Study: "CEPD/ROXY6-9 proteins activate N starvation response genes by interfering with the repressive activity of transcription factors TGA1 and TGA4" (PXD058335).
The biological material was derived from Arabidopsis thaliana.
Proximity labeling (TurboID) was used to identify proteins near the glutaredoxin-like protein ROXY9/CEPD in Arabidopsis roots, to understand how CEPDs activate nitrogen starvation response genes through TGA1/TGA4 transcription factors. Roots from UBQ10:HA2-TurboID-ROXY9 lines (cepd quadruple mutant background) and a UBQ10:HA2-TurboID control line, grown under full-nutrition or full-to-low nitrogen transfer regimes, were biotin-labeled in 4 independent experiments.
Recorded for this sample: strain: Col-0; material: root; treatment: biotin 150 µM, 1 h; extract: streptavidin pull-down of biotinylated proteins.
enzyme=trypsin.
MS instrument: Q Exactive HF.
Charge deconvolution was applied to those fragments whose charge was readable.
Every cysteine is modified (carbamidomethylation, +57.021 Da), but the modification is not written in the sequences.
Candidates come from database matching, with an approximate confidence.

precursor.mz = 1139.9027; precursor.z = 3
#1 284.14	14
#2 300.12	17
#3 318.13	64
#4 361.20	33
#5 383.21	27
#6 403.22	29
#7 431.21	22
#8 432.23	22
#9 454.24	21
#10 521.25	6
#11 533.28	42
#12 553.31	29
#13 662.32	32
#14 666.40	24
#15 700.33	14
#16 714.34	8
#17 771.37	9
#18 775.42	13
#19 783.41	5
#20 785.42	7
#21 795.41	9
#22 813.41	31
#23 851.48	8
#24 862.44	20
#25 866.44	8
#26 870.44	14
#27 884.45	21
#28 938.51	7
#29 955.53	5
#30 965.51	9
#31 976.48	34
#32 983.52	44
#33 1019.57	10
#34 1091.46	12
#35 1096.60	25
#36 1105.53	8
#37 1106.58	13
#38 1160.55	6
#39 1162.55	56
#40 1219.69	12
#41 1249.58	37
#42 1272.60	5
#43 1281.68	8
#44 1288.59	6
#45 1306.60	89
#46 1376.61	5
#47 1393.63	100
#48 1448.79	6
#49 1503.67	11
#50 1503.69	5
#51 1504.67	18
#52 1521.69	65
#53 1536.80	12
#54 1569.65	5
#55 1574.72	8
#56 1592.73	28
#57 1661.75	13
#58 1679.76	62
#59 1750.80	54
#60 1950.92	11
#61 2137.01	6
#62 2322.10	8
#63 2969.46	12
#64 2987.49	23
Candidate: TTDIPWVAVIGQSVSIASAQSGSGENSLETAWR
Confidence in the match: secure, 99%
Modified residues: none
Theoretical neutral mass: 3416.6848 Da
Precursor error: +0.4 ppm
Matched intensity: 89%
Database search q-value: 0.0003
Precursor neutral mass: 3416.686 Da
Order not shown by the fragments: T1-D3, P5-W6, G11-Q12, S13-V14, S15-I16, W32-R33
Assigned peaks:
1393.63,y13
1306.60,y12
1521.69,y14
318.13,b3
1679.76,y16
1162.55,y10
1750.80,y17
983.52,b9
533.28,y4
1249.58,y11
976.48,y8
361.20,y2
662.32,y5
813.41,b7
553.31,PWVAV internal
403.22,a4
1592.73,y15
383.21,PWV internal
1096.60,b10
666.40,PWVAVI internal
2987.49,y29
432.23,y3
431.21,b4
454.24,PWVA internal
884.45,b8
862.44,y7
1504.67,y14-NH3
300.12,b3-H2O
284.14,PW internal
775.42,y6
1661.75,y16-H2O
1536.80,b15-H2O
1950.92,y19
1503.67,y14-H2O
965.51,b9-H2O
795.41,b7-H2O
1105.53,y9
714.34,b6
1281.68,b12
1574.72,y15-H2O
866.44,b8-H2O
2322.10,y23
785.42,a7
1288.59,y12-H2O
2137.01,y21
1376.61,y13-NH3
955.53,a9